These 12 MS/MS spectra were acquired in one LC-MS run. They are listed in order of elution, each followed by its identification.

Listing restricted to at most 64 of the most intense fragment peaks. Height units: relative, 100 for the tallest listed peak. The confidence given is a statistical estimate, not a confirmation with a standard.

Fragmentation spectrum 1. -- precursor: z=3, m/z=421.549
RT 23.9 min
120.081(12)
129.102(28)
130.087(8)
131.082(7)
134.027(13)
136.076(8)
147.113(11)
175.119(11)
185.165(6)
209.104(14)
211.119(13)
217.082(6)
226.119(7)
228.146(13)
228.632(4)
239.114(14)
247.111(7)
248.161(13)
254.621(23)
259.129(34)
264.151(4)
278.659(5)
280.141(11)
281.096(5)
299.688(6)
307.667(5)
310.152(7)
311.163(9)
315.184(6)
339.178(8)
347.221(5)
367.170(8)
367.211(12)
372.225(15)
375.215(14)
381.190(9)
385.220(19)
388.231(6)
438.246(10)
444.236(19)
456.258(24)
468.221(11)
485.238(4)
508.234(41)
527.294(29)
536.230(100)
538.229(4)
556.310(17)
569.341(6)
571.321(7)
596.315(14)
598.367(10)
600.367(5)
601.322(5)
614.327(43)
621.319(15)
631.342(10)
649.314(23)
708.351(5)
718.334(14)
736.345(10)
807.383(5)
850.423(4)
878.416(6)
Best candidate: ARFC[+58.0055]LSAAHTK
Certainty: 90%
Other contenders: none close
Explained peaks:
ion	m/z
imm(F)	120.081
y_1-H2O	129.102
y_1-NH3	130.087
y_1	147.113
internal-AH	209.104
b_2-NH3	211.119
b_2	228.146
y_4++	228.632
internal-HT	239.114
y_2	248.161
y_5++	264.151
internal-AAH	280.141
y_6++	307.667
internal-AHT	310.152
a_3	347.221
internal-SAAH	367.170
y_3-H2O	367.211
b_3	375.215
internal-AAHT	381.190
y_3	385.220
y_4-H2O	438.246
y_4	456.258
a_4	508.234
y_5	527.294
b_4	536.230
y_6	614.327
a_5	621.319
b_5	649.314
a_6	708.351
b_6-H2O	718.334
b_6	736.345
b_7	807.383
a_8	850.423
b_8	878.416

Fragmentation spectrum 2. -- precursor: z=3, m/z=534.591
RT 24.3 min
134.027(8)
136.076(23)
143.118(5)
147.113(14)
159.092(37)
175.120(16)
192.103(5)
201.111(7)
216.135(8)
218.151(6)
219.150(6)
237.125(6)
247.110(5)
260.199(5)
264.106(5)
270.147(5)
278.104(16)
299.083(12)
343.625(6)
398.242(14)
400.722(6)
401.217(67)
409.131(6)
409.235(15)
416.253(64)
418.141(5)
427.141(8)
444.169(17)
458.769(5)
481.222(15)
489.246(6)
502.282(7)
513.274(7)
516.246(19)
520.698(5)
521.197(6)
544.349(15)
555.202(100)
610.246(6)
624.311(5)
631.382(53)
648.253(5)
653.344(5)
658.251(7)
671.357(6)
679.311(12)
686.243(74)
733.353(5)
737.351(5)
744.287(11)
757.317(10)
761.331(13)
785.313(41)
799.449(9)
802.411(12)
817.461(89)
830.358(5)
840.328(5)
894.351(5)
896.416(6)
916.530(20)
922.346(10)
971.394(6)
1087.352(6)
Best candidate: HC[+58.0055]QQMVWSKPTAK
Certainty: 90%
Other contenders: none close
Protein match: Prosaposin (Psap, Q61207)
Explained peaks:
ion	m/z
y_1	147.113
imm(W)	159.092
internal-SK	216.135
y_2	218.151
internal-PTA	270.147
b_4++	278.104
b_2	299.083
b_5++	343.625
y_4-H2O	398.242
y_7-NH3++	400.722
b_3-H2O	409.131
y_7++	409.235
y_4	416.253
internal-C[+58.0055]QQ	418.141
b_3	427.141
y_8++	458.769
y_5	544.349
b_4	555.202
y_6	631.382
a_5	658.251
b_5	686.243
a_6	757.317
b_6	785.313
y_7-H2O	799.449
y_7	817.461
y_8	916.530
b_7	971.394

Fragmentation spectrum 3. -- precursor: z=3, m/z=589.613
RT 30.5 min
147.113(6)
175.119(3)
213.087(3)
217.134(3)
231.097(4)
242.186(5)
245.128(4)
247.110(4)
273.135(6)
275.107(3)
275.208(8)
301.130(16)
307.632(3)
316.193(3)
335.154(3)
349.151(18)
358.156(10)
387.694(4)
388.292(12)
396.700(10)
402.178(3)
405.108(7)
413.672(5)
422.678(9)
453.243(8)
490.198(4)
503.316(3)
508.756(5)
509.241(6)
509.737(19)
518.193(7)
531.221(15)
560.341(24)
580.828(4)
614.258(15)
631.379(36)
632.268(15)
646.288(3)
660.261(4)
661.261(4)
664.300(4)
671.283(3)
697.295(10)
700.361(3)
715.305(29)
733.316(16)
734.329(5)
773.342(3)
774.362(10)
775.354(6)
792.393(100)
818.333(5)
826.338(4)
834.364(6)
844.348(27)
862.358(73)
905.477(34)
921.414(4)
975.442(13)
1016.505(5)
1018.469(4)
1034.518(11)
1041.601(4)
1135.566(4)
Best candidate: HYTETTEIC[+58.0055]AGDLKK
Certainty: 90%
Other contenders: none close
Protein match: Granzyme E (Gzme, P08884)
Explained peaks:
ion	m/z
y_1	147.113
internal-TE-H2O	213.087
internal-TE	231.097
internal-LK	242.186
internal-IC[+58.0055]-CO	247.110
a_2	273.135
internal-IC[+58.0055]	275.107
y_2	275.208
b_2	301.130
b_5-H2O++	307.632
y_6++	316.193
b_6-H2O++	358.156
y_7-H2O++	387.694
y_3	388.292
y_7++	396.700
b_3	402.178
internal-C[+58.0055]AGD	405.108
b_7-H2O++	422.678
y_8++	453.243
y_4	503.316
y_9-H2O++	508.756
b_4	531.221
y_5	560.341
b_5-H2O	614.258
y_6	631.379
b_5	632.268
b_6-H2O	715.305
b_6	733.316
b_6 iso1	734.329
y_7	792.393
a_7	834.364
b_7-H2O	844.348
b_7	862.358
y_8	905.477
b_8	975.442
y_9-H2O	1016.505
y_9	1034.518
y_10	1135.566

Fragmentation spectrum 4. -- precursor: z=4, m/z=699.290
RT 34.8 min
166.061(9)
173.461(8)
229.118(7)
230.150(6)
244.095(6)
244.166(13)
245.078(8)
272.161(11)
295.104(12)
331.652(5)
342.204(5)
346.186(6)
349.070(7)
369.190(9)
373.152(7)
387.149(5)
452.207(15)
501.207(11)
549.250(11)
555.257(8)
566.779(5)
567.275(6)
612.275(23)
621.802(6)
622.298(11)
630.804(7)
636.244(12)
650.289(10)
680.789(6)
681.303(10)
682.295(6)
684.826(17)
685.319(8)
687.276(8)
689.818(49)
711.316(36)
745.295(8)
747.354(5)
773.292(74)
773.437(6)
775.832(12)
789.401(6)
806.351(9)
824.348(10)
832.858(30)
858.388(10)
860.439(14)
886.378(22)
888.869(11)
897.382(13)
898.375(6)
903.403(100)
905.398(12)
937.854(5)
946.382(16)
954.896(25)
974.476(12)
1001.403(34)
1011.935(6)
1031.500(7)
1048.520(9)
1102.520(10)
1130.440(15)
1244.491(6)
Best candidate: RPDGEGC[+58.0055]IDENEC[+58.0055]QTKPGIC[+58.0055]ENGR
Certainty: 90%
Other contenders: none close
Protein match: Fibrillin-1 (Fbn1, Q61554)
Explained peaks:
ion	m/z
internal-ID	229.118
internal-TK	230.150
internal-EN	244.095
internal-DE	245.078
y_3	346.186
b_3	369.190
b_7++	387.149
y_8++	452.207
b_9++	501.207
b_5	555.257
y_10++	566.779
y_10++ iso1	567.275
b_6	612.275
y_11-H2O++	621.802
y_11-NH3++	622.298
y_11++	630.804
y_5	636.244
b_12++	687.276
y_12++	711.316
a_7	745.295
b_7	773.292
y_13++	775.832
y_7	806.351
y_14-NH3++	824.348
y_14++	832.858
a_8	858.388
b_8	886.378
y_15-NH3++	888.869
y_15++	897.382
y_8	903.403
b_16++	946.382
y_16++	954.896
b_9	1001.403
y_9	1031.500
b_10	1130.440
b_11	1244.491

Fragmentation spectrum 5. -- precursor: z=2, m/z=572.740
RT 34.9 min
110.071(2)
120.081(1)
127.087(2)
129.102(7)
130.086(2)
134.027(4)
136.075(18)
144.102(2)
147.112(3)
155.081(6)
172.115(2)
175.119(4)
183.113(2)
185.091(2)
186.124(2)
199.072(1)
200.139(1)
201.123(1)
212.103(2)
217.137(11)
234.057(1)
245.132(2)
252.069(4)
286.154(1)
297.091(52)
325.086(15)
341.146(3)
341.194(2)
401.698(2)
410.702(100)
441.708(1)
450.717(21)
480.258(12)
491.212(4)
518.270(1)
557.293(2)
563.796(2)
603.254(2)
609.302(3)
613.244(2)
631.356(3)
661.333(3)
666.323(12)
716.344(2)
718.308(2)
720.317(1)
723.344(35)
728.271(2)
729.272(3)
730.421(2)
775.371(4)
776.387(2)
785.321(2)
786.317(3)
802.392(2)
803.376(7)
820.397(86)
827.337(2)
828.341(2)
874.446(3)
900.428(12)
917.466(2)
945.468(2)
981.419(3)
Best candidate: YC[+58.0055]PGGEGTFR
Certainty: 90%
Other contenders: none close
Protein match: WD repeat-containing protein 74 (Wdr74, Q8VCG3)
Explained peaks:
ion	m/z
imm(F)	120.081
internal-PG-CO	127.087
imm(Y)	136.075
internal-PG	155.081
y_1	175.119
internal-PGG	212.103
a_2	297.091
b_2	325.086
internal-PGGE	341.146
y_8-H2O++	401.698
y_8++	410.702
y_4	480.258
y_9++	491.212
y_5	609.302
y_6	666.323
y_7	723.344
y_8-H2O	802.392
y_8-NH3	803.376
y_8	820.397
y_9	981.419

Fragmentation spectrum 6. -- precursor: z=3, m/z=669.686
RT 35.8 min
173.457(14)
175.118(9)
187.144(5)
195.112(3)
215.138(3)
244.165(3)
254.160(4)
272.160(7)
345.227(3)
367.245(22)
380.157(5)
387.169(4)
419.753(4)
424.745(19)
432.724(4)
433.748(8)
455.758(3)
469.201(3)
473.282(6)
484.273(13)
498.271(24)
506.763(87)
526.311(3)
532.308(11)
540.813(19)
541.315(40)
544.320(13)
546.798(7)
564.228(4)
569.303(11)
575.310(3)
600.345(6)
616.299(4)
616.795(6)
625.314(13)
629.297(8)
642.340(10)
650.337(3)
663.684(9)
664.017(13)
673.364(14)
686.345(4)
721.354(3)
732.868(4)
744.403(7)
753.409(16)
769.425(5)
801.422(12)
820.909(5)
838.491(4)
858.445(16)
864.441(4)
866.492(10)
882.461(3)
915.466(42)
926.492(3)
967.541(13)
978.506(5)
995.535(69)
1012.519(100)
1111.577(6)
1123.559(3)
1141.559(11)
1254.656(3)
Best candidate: RPIPC[+58.0055]KLEPGGGAEAQAVR
Certainty: 90%
Other contenders: none close
Protein match: Filamin-C (Flnc, Q8VHX6)
Explained peaks:
ion	m/z
y_1	175.118
b_2	254.160
y_3	345.227
b_3	367.245
internal-PC[+58.0055]K	387.169
b_7-H2O++	424.745
b_7++	433.748
internal-PGGGAE	469.201
y_4	473.282
b_8++	498.271
y_11++	506.763
y_5	544.320
b_9++	546.798
b_10++	575.310
b_5	625.314
internal-PC[+58.0055]KLE	629.297
precursor-H2O+++	663.684
precursor-NH3+++	664.017
y_6	673.364
y_7	744.403
b_6	753.409
y_8	801.422
y_16++	820.909
a_7	838.491
y_9	858.445
b_7	866.492
y_10	915.466
a_8	967.541
b_8-NH3	978.506
b_8	995.535
y_11	1012.519
y_12-H2O	1123.559
y_12	1141.559
y_13	1254.656

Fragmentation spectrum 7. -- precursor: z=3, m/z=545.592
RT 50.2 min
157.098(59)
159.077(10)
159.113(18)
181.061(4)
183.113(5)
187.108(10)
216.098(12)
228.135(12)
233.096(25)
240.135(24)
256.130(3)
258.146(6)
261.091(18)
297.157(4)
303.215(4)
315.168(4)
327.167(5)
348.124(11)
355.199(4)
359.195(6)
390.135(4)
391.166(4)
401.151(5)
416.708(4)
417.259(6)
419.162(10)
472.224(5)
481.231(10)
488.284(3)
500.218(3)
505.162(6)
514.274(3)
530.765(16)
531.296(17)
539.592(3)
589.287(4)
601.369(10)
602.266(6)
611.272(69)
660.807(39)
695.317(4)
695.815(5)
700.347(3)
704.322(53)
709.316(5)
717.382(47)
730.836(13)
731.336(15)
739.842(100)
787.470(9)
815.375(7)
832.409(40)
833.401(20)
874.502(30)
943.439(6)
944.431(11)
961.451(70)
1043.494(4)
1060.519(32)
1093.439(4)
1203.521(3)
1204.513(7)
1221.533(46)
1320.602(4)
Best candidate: GVASVC[+58.0055]VEDWNNRK
Certainty: 90%
Other contenders: none close
Protein match: Immunoglobulin heavy constant mu (Ighm, P01872)
Explained peaks:
ion	m/z
b_2	157.098
internal-AS	159.077
internal-SV-CO	159.113
internal-SV	187.108
b_3	228.135
internal-VC[+58.0055]-CO	233.096
internal-VAS-H2O	240.135
internal-VAS	258.146
internal-VC[+58.0055]	261.091
b_4-H2O	297.157
y_2	303.215
b_4	315.168
internal-SVC[+58.0055]	348.124
y_5++	359.195
internal-C[+58.0055]VE	390.135
y_6++	416.708
y_3	417.259
internal-ASVC[+58.0055]	419.162
y_7-H2O++	472.224
y_7++	481.231
internal-C[+58.0055]VED	505.162
y_4-NH3	514.274
y_8++	530.765
y_4	531.296
precursor-H2O+++	539.592
y_9-H2O++	602.266
y_9++	611.272
y_10++	660.807
y_11-H2O++	695.317
y_11-NH3++	695.815
y_11++	704.322
y_5	717.382
y_12-H2O++	730.836
y_12-H2O++ iso1	731.336
y_12++	739.842
y_6-NH3	815.375
y_6	832.409
y_6 iso1	833.401
y_7-H2O	943.439
y_7-NH3	944.431
y_7	961.451
y_8-NH3	1043.494
y_8	1060.519
y_9-H2O	1203.521
y_9-NH3	1204.513
y_9	1221.533
y_10	1320.602

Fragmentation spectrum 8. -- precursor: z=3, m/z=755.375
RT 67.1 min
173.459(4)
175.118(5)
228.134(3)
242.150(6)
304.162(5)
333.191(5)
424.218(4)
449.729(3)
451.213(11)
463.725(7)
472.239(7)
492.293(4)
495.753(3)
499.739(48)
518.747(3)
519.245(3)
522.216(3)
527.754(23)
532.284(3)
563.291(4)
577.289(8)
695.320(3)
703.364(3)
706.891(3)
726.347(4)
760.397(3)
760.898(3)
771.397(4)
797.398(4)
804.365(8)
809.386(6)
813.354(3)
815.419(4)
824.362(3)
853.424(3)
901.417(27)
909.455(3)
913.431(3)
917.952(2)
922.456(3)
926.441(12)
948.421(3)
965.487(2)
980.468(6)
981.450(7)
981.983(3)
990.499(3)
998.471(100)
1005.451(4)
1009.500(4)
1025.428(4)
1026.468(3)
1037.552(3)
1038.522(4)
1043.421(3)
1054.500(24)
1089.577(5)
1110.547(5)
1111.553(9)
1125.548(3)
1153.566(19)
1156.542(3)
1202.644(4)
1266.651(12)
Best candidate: LQIHSM(+15.99)AEQVLPPGWQEER
Certainty: 99%
Other contenders: none close
Matched intensity: 75% | Protein match: Diamine oxidase [copper-containing] (Aoc1, Q8JZQ5)
Explained peaks:
ion	m/z
y_1	175.118
internal-QV	228.134
b_2	242.150
y_2	304.162
y_7++	451.213
b_8++	463.725
b_4	492.293
y_8++	499.739
b_9-H2O++	518.747
b_9-NH3++	519.245
b_9++	527.754
b_10++	577.289
internal-PPGWQE	695.320
b_7	797.398
y_6	804.365
y_7	901.417
b_8	926.441
y_8-H2O	980.468
y_8-NH3	981.450
b_9-CH4SO	990.499
y_8	998.471
b_9	1054.500
b_10-CH4SO	1089.577
y_9	1111.553
b_10	1153.566
b_11-CH4SO	1202.644
b_11	1266.651

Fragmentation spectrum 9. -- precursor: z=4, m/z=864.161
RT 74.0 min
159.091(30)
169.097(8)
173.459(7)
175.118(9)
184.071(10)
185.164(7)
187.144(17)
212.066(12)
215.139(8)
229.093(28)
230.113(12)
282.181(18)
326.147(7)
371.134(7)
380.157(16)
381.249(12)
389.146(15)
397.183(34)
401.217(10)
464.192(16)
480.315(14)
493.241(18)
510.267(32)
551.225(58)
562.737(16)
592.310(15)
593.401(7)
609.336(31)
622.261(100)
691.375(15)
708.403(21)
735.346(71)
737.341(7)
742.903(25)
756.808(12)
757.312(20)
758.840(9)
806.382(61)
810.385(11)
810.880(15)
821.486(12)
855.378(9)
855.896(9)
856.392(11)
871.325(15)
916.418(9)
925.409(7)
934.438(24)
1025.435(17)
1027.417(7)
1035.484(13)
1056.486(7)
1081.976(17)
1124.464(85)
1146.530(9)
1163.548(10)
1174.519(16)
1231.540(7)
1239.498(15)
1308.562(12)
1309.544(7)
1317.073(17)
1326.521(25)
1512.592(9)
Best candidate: NNPAIVVIGNNGQINYDHQNDGATQALASC[+58.0055]QR
Certainty: 90%
Other contenders: none close
Protein match: Protein ERGIC-53 (Lman1, Q9D0F3)
Explained peaks:
ion	m/z
internal-PA	169.097
y_1	175.118
b_2-NH3	212.066
b_2	229.093
internal-TQ	230.113
internal-PAI	282.181
b_3	326.147
b_4-NH3	380.157
internal-PAIV	381.249
b_4	397.183
y_3	464.192
internal-PAIVV	480.315
b_5-NH3	493.241
b_5	510.267
y_4	551.225
b_6-NH3	592.310
internal-PAIVVI	593.401
b_6	609.336
y_5	622.261
b_7-NH3	691.375
b_7	708.403
y_6	735.346
y_7	806.382
b_8	821.486
y_8	934.438
y_18++	1025.435
y_9	1035.484
y_19++	1081.976
y_11-NH3	1146.530
y_11	1163.548
y_22++	1231.540
y_24-NH3++	1308.562
y_24++	1317.073

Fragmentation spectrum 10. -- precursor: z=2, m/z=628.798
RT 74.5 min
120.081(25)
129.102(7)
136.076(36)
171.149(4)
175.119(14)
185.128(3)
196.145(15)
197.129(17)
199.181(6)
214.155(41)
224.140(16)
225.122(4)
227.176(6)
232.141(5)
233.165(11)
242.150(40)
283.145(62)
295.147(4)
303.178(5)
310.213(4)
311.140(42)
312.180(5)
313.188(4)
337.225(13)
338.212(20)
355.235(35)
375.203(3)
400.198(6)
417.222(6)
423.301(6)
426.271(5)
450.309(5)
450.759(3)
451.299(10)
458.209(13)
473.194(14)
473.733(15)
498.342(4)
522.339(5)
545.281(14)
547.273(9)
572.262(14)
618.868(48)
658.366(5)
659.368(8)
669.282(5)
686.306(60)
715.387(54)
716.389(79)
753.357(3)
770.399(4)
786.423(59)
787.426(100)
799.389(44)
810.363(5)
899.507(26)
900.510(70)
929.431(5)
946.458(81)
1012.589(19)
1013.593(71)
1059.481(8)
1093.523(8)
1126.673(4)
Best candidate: YFFINVC[+58.0055]HR
Certainty: 90%
Other contenders: none close
Protein match: Cation-independent mannose-6-phosphate receptor (Igf2r, Q07113)
Explained peaks:
ion	m/z
imm(F)	120.081
imm(Y)	136.076
y_1	175.119
a_2	283.145
b_2	311.140
y_2	312.180
internal-FIN	375.203
y_6++	400.198
b_3	458.209
y_3	473.194
y_7++	473.733
y_8++	547.273
y_4	572.262
y_5-NH3	669.282
y_5	686.306
y_6	799.389
y_7-NH3	929.431
y_7	946.458
y_8	1093.523
Probable second peptide in the scan: QLLLAGLQNAGR (2+), giving y_2 232.141, b_2 242.150, y_3 303.178, b_3 355.235, y_4 417.222, y_5 545.281, y_6 658.366, y_7 715.387, y_8 786.423, y_9 899.507, y_10 1012.589

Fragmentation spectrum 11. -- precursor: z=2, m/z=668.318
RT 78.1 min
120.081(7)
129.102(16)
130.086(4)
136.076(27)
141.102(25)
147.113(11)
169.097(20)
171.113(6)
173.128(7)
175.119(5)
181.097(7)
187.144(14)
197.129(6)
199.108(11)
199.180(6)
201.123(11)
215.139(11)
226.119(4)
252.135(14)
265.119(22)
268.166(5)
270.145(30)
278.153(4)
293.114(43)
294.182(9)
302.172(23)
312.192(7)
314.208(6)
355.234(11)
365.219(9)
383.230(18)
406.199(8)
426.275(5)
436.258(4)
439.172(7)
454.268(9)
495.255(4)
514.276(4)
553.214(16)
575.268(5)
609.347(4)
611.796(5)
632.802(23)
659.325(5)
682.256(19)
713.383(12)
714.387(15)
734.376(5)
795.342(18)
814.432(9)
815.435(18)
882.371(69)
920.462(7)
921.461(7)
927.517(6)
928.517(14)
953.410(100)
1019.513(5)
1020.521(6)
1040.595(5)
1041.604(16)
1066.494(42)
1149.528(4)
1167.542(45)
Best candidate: APTLASLENC[+58.0055]MK
Certainty: 90%
Other contenders: none close
Protein match: Translocation protein SEC63 homolog (Sec63, Q8VHE0)
Explained peaks:
ion	m/z
y_1-H2O	129.102
y_1-NH3	130.086
a_2	141.102
y_1	147.113
b_2	169.097
internal-PT-CO	171.113
internal-SL-CO	173.128
internal-PT-H2O	181.097
internal-TL-CO	187.144
internal-TL-H2O	197.129
internal-PT	199.108
internal-SL	201.123
internal-TL	215.139
b_3-H2O	252.135
b_3	270.145
y_2	278.153
internal-PTL-H2O	294.182
internal-PTL	312.192
a_4	355.234
b_4-H2O	365.219
b_4	383.230
a_5	426.275
b_5-H2O	436.258
y_3	439.172
b_5	454.268
y_4	553.214
y_10-H2O++	575.268
y_11++	632.802
y_5	682.256
y_6	795.342
y_7	882.371
y_8	953.410
y_9	1066.494
y_10-H2O	1149.528
y_10	1167.542

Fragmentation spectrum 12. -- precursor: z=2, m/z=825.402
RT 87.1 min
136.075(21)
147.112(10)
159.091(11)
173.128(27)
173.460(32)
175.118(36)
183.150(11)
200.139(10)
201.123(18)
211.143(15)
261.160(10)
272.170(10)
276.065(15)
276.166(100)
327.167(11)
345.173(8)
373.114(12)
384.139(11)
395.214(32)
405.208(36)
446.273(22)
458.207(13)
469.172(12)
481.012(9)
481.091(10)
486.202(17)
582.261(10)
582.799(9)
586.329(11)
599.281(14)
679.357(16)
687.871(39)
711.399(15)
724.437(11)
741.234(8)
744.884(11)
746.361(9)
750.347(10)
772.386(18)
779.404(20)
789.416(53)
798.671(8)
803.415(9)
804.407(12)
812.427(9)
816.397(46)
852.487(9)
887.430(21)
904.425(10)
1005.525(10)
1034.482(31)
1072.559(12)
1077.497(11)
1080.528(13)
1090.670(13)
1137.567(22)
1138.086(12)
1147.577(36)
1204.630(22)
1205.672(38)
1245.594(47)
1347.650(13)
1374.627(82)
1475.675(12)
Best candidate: C[+58.0055]NPLLFDLRDETR
Certainty: 90%
Other contenders: none close
Protein match: Integrin alpha-IIb (Itga2b, Q9QUM0)
Explained peaks:
ion	m/z
y_1	175.118
internal-PL-CO	183.150
internal-PL	211.143
internal-LF	261.160
b_2	276.065
y_2	276.166
b_3	373.114
y_6++	395.214
y_3	405.208
a_4	458.207
b_4-NH3	469.172
b_4	486.202
b_5-NH3	582.261
y_9++	582.799
internal-PLLFD	586.329
b_5	599.281
y_11-NH3++	679.357
y_11++	687.871
y_12++	744.884
b_6	746.361
y_6-NH3	772.386
y_6	789.416
precursor-H2O++	816.397
y_7-NH3	887.430
y_7	904.425
y_8-NH3	1034.482
y_9-NH3	1147.577
b_10	1245.594
b_11	1374.627
b_12	1475.675

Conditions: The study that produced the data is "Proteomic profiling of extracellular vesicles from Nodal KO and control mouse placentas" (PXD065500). The sample originates from Mus musculus. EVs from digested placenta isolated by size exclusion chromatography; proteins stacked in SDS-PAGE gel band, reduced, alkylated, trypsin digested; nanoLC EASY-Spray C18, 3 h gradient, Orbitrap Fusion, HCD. Experimental condition: material: placental extracellular vesicles; time: embryonic day 10.5; extract: size exclusion chromatography EVs, gel band. The proteins had been digested by trypsin. Measured on Orbitrap Fusion.